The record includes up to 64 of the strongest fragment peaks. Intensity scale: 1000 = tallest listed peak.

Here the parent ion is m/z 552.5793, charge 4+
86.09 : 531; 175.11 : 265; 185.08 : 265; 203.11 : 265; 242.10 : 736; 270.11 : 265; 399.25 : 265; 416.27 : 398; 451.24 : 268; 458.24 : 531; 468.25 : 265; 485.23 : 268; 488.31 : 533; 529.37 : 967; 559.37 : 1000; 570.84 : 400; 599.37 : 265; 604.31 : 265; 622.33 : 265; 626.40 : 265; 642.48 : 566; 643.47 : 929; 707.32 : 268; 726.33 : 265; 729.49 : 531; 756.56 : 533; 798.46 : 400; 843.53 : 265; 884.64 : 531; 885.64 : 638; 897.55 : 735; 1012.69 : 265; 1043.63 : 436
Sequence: VQITAIGDVLGPSINGLASLIR (confident, 99%)
Error: +8.9 ppm
Share of listed intensity explained: 42%
Cleavages seen: 10 of 21
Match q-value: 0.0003
Fragment matches:
86.09 : 531 (immonium L/I); 175.11 : 265 (y1); 185.08 : 265 (n/a); 203.11 : 265 (n/a); 242.10 : 736 (n/a); 270.11 : 265 (y2-H2O); 399.25 : 265 (n/a); 416.27 : 398 (n/a); 451.24 : 268 (n/a); 458.24 : 531 (n/a); 468.25 : 265 (n/a); 485.23 : 268 (a5); 488.31 : 533 (y4); 529.37 : 967 (n/a); 559.37 : 1000 (y5); 570.84 : 400 (y11^2); 599.37 : 265 (y12^2); 604.31 : 265 (n/a); 622.33 : 265 (n/a); 626.40 : 265 (b6 or b13^2); 642.48 : 566 (n/a); 643.47 : 929 (n/a); 707.32 : 268 (n/a); 726.33 : 265 (n/a); 729.49 : 531 (y7); 756.56 : 533 (n/a); 798.46 : 400 (b8); 843.53 : 265 (y8); 884.64 : 531 (n/a); 885.64 : 638 (n/a); 897.55 : 735 (b9); 1012.69 : 265 (n/a); 1043.63 : 436 (y10)

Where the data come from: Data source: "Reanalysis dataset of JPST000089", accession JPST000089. Organism: Homo sapiens. Fibroblast protein digest analysed without prefractionation on a 2 m monolithic silica C18 capillary column, TripleTOF 5600; searched with ProteinPilot, X!Tandem and Comet against UniProt/Swiss-Prot human, 1% FDR by target-decoy. Sample details: strain: TIG-120; material: dermal fibroblast cells. Protease for the digest: trypsin. Mass spectrometer used: TripleTOF 5600. MS2 resolution: low (0.5 m/z tolerance).